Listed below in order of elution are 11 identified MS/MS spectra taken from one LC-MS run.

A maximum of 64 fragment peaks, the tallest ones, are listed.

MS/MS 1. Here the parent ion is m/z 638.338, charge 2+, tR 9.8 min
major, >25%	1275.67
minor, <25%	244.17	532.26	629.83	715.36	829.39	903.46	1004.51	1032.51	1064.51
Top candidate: SFAVRPSGTEPK, 0.90
Molecular formula: C56H90N16O18
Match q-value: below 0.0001
Species: Akkermansia muciniphila
Neutral mass: 1274.661 Da
Peaks accounted for:
m/z 244.17: y2
m/z 715.36: y7
m/z 903.46: b9
m/z 1032.51: b10
m/z 1004.51: a10
m/z 629.83: precursor-NH3 2+
m/z 1275.67: precursor

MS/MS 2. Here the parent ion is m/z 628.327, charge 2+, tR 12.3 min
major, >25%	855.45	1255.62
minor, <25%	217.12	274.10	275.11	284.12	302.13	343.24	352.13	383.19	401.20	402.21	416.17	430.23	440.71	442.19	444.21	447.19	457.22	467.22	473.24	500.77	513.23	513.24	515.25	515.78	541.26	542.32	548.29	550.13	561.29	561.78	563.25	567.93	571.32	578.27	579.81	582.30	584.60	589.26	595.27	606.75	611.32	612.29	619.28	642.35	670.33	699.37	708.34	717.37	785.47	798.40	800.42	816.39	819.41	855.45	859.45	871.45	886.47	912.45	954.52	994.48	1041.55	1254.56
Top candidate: DVSVPSEQAVPK, 0.90
Molecular formula: C54H90N14O20
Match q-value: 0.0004
Species: Akkermansia muciniphila
Neutral mass: 1254.639 Da
Peaks accounted for:
m/z 542.32: y5
m/z 855.45: y8
m/z 954.52: y9
m/z 1041.55: y10
m/z 302.13: b3
m/z 401.20: b4
m/z 284.12: b3-H2O
m/z 383.19: b4-H2O
m/z 994.48: b10-H2O
m/z 442.19: int(PSEQ)
m/z 513.23: int(PSEQA)
m/z 612.29: int(PSEQAV)
Likely interfering peptide: TGDLATGAPGEIR, charge 2, m/z 629.32; its peaks: b3 274.10, y5 571.32, y6 642.35, y8 800.42

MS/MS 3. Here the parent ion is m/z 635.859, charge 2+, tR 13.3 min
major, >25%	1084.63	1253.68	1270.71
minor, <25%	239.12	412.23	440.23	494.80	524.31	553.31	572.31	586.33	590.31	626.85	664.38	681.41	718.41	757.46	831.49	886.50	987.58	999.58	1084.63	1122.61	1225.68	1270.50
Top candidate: WPGVIKPGTTSK, 0.90
Molecular formula: C59H95N15O16
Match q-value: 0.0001
Species: Akkermansia muciniphila
Neutral mass: 1269.703 Da
Peaks accounted for:
m/z 590.31: y6
m/z 718.41: y7
m/z 831.49: y8
m/z 987.58: y10
m/z 1084.63: y11
m/z 440.23: b4
m/z 553.31: b5
m/z 681.41: b6
m/z 664.38: b6-NH3
m/z 412.23: a4
m/z 1270.71: precursor

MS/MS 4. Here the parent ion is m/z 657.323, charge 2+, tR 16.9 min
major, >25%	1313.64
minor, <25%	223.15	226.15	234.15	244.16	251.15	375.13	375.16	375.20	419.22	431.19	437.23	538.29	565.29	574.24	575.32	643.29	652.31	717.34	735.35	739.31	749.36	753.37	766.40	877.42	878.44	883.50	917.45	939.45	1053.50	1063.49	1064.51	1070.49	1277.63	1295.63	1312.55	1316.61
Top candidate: HLWQSTWMPK, 0.99
Molecular formula: C62H88N16O14S
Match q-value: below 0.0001
Species: Akkermansia muciniphila
Neutral mass: 1312.631 Da
Peaks accounted for:
m/z 244.16: y2
m/z 375.20: y3
m/z 749.36: y6
m/z 877.42: y7
m/z 1063.49: y8
m/z 251.15: b2
m/z 437.23: b3
m/z 565.29: b4
m/z 652.31: b5
m/z 753.37: b6
m/z 939.45: b7
m/z 1070.49: b8
m/z 226.15: y2-H2O
m/z 419.22: b3-H2O
m/z 735.35: b6-H2O
m/z 223.15: a2
m/z 1313.64: precursor
m/z 375.16: int(STW)

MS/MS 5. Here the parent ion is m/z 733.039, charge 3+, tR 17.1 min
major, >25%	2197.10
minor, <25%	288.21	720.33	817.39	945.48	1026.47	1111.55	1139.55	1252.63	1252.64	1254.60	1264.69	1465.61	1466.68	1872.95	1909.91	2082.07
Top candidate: DPITC[+57.0215]RPADLIKPGMEDLR, 0.90
Molecular formula: C93H157N27O30S2
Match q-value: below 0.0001
Species: Akkermansia muciniphila
Neutral mass: 2196.095 Da
Peaks accounted for:
m/z 288.21: y2
m/z 720.33: y6
m/z 817.39: y7
m/z 945.48: y8
m/z 2082.07: y18
m/z 1026.47: b9
m/z 1139.55: b10
m/z 1252.64: b11
m/z 1909.91: b17
m/z 1111.55: a10
m/z 2197.10: precursor

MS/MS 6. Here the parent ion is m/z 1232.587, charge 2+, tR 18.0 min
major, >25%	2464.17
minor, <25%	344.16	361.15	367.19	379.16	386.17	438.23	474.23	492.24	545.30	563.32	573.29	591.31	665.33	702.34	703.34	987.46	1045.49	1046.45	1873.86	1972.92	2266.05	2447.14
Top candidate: SIGYAVPDNQPLYNTETYAGYK, 0.90
Molecular formula: C112H162N26O37
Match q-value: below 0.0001
Species: Akkermansia muciniphila
Neutral mass: 2463.159 Da
Peaks accounted for:
m/z 367.19: y3
m/z 438.23: y4
m/z 702.34: y6
m/z 1873.86: y16
m/z 1972.92: y17
m/z 492.24: b5
m/z 591.31: b6
m/z 1045.49: b10
m/z 474.23: b5-H2O
m/z 573.29: b6-H2O
m/z 563.32: a6
m/z 2464.17: precursor
m/z 379.16: int(YNT)

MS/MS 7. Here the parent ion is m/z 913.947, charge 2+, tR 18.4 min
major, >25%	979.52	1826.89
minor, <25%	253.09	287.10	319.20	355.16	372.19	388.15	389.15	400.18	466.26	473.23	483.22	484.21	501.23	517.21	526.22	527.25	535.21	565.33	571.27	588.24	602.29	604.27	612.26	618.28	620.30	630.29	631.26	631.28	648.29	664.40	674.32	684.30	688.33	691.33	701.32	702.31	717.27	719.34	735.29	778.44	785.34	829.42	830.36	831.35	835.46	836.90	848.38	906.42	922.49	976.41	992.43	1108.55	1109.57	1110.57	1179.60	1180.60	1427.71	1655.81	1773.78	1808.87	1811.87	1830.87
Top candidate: GNDITFAEGSGNVVFATK, 0.99
Molecular formula: C80H123N21O28
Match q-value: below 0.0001
Species: Akkermansia muciniphila
Neutral mass: 1825.879 Da
Peaks accounted for:
m/z 319.20: y3
m/z 466.26: y4
m/z 565.33: y5
m/z 664.40: y6
m/z 778.44: y7
m/z 835.46: y8
m/z 922.49: y9
m/z 979.52: y10
m/z 1108.55: y11
m/z 1179.60: y12
m/z 1427.71: y14
m/z 1655.81: y16
m/z 287.10: b3
m/z 400.18: b4
m/z 501.23: b5
m/z 648.29: b6
m/z 719.34: b7
m/z 848.38: b8
m/z 992.43: b10
m/z 483.22: b5-H2O
m/z 484.21: b5-NH3
m/z 630.29: b6-H2O
m/z 631.26: b6-NH3
m/z 701.32: b7-H2O
m/z 702.31: b7-NH3
m/z 830.36: b8-H2O
m/z 831.35: b8-NH3
m/z 473.23: a5
m/z 620.30: a6
m/z 691.33: a7
m/z 1826.89: precursor
m/z 1180.60: y12 13C

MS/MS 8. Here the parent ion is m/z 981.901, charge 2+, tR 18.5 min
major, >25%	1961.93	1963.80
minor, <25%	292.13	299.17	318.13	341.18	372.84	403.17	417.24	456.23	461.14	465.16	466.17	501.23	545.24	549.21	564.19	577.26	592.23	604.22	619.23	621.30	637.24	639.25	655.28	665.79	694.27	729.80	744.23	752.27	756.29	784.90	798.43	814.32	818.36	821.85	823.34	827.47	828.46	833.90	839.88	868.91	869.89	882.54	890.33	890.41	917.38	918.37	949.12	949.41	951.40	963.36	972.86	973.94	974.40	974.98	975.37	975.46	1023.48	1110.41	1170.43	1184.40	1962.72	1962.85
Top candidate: MWM[+15.9949]TADEMGDAYQELR, 0.85
Molecular formula: C82H123N21O29S3
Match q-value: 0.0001
Species: Akkermansia muciniphila
Neutral mass: 1961.787 Da
Peaks accounted for:
m/z 417.24: y3
m/z 823.34: y14 2+
m/z 318.13: b2
m/z 465.16: b3
m/z 637.24: b5
m/z 752.27: b6
m/z 1184.40: b10
m/z 655.28: y11-NH3 2+
m/z 619.23: b5-H2O

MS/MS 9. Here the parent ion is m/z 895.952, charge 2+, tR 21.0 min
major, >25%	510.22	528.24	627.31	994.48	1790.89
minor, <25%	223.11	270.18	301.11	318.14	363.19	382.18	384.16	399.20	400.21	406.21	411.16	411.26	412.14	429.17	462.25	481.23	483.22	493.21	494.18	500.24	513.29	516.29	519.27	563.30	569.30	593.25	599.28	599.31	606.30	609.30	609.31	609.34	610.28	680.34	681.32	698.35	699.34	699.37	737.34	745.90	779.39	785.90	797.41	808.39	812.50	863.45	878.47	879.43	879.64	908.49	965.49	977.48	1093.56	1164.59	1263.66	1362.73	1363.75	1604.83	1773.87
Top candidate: EGNQVVAVVSAMSGVTDK, 0.99
Molecular formula: C74H127N21O28S
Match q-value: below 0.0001
Species: Akkermansia muciniphila
Neutral mass: 1789.889 Da
Peaks accounted for:
m/z 363.19: y3
m/z 462.25: y4
m/z 519.27: y5
m/z 606.30: y6
m/z 737.34: y7
m/z 808.39: y8
m/z 994.48: y10
m/z 1093.56: y11
m/z 1164.59: y12
m/z 1263.66: y13
m/z 1362.73: y14
m/z 745.90: y15 2+
m/z 1604.83: y16
m/z 301.11: b3
m/z 429.17: b4
m/z 528.24: b5
m/z 627.31: b6
m/z 698.35: b7
m/z 797.41: b8
m/z 411.16: b4-H2O
m/z 412.14: b4-NH3
m/z 609.30: b6-H2O
m/z 610.28: b6-NH3
m/z 680.34: b7-H2O
m/z 681.32: b7-NH3
m/z 779.39: b8-H2O
m/z 878.47: b9-H2O
m/z 965.49: b10-H2O
m/z 500.24: a5
m/z 599.31: a6
m/z 1790.89: precursor
m/z 270.18: int(VVA)
m/z 399.20: int(GNQV)

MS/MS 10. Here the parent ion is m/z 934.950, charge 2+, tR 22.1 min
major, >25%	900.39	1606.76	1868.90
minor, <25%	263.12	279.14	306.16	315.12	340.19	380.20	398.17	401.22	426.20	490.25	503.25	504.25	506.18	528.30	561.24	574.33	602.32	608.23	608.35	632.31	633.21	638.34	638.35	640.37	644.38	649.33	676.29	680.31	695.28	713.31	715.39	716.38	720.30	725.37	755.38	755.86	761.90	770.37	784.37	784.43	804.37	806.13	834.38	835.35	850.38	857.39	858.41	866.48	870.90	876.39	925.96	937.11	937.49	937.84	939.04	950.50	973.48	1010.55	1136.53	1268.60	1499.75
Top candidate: YVPLEPNWDAPWPER, 0.90
Molecular formula: C89H121N21O24
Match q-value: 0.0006
Species: Akkermansia muciniphila
Neutral mass: 1867.885 Da
Peaks accounted for:
m/z 401.22: y3
m/z 755.38: y6
m/z 1606.76: y13
m/z 602.32: b5
m/z 925.96: precursor-H2O 2+
m/z 1868.90: precursor
m/z 340.19: int(PLE)

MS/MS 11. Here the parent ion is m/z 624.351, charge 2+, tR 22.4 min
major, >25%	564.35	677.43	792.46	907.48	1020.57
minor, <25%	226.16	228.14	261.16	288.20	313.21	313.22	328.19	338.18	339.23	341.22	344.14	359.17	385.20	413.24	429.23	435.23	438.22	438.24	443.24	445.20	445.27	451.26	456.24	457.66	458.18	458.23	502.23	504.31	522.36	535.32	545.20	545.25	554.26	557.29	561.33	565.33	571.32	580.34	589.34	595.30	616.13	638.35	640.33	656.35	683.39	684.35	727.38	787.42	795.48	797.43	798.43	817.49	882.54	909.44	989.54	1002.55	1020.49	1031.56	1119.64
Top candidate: AGVIDDLILYR, 0.99
Molecular formula: C57H94N14O17
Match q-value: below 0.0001
Species: Akkermansia muciniphila
Neutral mass: 1246.687 Da
Peaks accounted for:
m/z 338.18: y2
m/z 451.26: y3
m/z 564.35: y4
m/z 677.43: y5
m/z 339.23: y5 2+
m/z 792.46: y6
m/z 907.48: y7
m/z 1020.57: y8
m/z 1119.64: y9
m/z 228.14: b3
m/z 341.22: b4
m/z 456.24: b5
m/z 684.35: b7
m/z 797.43: b8
m/z 1002.55: y8-H2O
m/z 438.24: b5-H2O
m/z 313.22: a4
m/z 656.35: a7
m/z 328.19: int(VID)
m/z 344.14: int(IDD)
m/z 385.20: int(GVID)

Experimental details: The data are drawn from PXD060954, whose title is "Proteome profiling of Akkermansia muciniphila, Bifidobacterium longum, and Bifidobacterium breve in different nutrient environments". The sample material stems from Akkermansia muciniphila ATCC BAA-835. Experimental condition: strain: ATCC BAA-835; treatment: monoculture; medium: BHI base medium; material: cell pellet; time: 24 h. The proteins underwent trypsin digestion. Acquisition instrument: timsTOF Pro.